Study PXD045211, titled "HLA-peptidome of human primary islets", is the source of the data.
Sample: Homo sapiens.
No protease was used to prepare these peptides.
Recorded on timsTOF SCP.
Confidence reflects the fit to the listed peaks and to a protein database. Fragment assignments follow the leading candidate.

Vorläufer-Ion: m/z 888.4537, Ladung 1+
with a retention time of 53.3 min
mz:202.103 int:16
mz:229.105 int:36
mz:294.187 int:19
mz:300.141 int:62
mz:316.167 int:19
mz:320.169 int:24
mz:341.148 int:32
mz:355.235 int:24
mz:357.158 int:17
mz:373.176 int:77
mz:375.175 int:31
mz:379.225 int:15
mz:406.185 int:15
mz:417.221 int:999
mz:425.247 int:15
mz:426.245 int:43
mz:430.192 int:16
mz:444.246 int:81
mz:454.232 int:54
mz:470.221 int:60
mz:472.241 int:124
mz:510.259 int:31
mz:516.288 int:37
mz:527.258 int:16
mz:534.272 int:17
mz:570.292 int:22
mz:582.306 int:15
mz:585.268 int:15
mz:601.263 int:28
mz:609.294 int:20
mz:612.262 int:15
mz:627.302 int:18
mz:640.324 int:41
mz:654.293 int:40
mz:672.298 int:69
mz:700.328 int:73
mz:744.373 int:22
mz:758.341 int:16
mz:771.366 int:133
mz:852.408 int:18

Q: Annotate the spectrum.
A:
  320.169 y3 +MAV
  417.221 y4 +P
  516.288 y5 +V
  744.373 y7 +LD
  373.176 b4
  472.241 b5 +V
  700.328 b7 +PM
  771.366 b8 +A
  454.232 b5-H2O
  444.246 a5
  229.105 int PM
  300.141 int PMA
  425.247 int LDVP

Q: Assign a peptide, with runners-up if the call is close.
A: GSLDVPMAV
Assignment confidence: firm, 99%